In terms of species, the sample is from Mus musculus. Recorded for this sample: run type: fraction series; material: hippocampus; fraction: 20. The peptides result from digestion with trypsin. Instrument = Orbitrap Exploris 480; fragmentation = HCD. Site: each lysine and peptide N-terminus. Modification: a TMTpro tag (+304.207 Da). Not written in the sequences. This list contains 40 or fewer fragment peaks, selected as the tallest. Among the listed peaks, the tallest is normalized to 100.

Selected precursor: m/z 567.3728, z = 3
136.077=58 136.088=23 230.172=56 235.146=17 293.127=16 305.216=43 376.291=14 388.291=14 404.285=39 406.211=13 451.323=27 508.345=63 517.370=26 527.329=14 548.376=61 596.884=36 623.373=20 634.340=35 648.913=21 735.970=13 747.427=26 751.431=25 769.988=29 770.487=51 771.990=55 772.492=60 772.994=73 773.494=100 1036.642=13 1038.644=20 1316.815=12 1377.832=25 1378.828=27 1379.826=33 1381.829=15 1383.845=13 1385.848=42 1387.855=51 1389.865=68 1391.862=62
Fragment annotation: 451.32 [y1], 508.35 [y2], 623.37 [y3], 751.43 [y4], 648.91 [y6^2+], 404.29 [b1], 517.37 [b2], 596.88 [b5^2+], 376.29 [a1], 305.22 [whole tag]
Putative IDs:
- VLKQDGK (very high, 99%)
PTMs: only the fixed ones
Elemental formula: C58[13C]21H137N13[15N]6O20
Monoisotopic mass: 1699.0814 Da
Precursor mass error: +8.9 ppm
Intensity explained: 22%
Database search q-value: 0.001
Organism: Mus musculus